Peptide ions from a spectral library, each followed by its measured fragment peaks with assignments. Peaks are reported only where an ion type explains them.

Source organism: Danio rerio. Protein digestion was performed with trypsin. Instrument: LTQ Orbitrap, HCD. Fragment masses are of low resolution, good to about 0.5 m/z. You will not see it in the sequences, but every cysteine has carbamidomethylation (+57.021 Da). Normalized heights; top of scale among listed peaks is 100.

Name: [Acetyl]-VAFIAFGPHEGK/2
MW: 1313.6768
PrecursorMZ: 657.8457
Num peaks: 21
185.12 26 a2
213.15 100 b2
332.22 14 a3
360.12 61 b3
361.07 13 b3 isotope
473.20 20 b4
544.22 17 b5
551.88 14 y10^2
567.31 15 y5
587.20 21 y11^2
624.29 34 y6
625.28 15 y6 isotope
753.42 12 y7-H2O
771.38 51 y7
772.36 15 y7 isotope
842.43 77 y8
843.45 45 y8 isotope
955.43 42 y9
956.42 28 y9 isotope
1102.60 52 y10
1103.56 29 y10 isotope
Match confidence: probable